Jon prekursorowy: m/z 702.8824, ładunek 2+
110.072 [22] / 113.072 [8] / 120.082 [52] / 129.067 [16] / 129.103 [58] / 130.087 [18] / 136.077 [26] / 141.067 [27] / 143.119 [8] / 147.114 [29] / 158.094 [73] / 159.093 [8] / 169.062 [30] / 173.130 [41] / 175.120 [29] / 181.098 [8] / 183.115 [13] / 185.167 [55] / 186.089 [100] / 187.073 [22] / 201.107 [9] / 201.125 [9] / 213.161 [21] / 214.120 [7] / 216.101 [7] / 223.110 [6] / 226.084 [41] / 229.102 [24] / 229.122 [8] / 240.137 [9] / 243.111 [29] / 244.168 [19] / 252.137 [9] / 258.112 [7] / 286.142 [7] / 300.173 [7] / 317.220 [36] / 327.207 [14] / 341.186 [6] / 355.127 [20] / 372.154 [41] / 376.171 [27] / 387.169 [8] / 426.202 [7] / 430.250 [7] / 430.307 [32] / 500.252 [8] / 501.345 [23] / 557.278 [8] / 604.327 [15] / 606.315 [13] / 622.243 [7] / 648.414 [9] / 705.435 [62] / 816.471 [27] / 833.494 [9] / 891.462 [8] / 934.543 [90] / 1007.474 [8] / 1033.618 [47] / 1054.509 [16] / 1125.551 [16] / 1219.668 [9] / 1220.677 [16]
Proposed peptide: NAGEVTQGFALGIK
How sure: 99%
Modified residues: none
Formula: C62H101N17O20
Calculated monoisotopic mass: 1403.7409 Da
Precursor error: +6.7 ppm
Intensity explained: 66%
Bonds covered: 11 of 13
Organism: Homo sapiens
Measured neutral mass: 1403.750 Da
Interpreted peaks: y1+ (147.114), y3+ (317.220), y4+ (430.307), y5+ (501.345), y6+ (648.414), y7+ (705.435), y8+ (833.494), y9+ (934.543), y10+ (1033.618), y12+ (1219.668), b2+ (186.089), b3+ (243.111), b4+ (372.154), y1-H2O+ (129.103), y1-NH3+ (130.087), y8-NH3+ (816.471), b2-NH3+ (169.062), b3-NH3+ (226.084), b4-NH3+ (355.127), a2+ (158.094), internal AG (129.067), internal VT-CO (173.130), internal VT-H2O (183.115), internal GE (187.073), internal VT (201.125), internal EV (229.122), internal AGE (258.112), internal GEV (286.142), immonium F (120.082)

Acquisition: The sample material stems from Homo sapiens. The spectra were recorded with HCD fragmentation.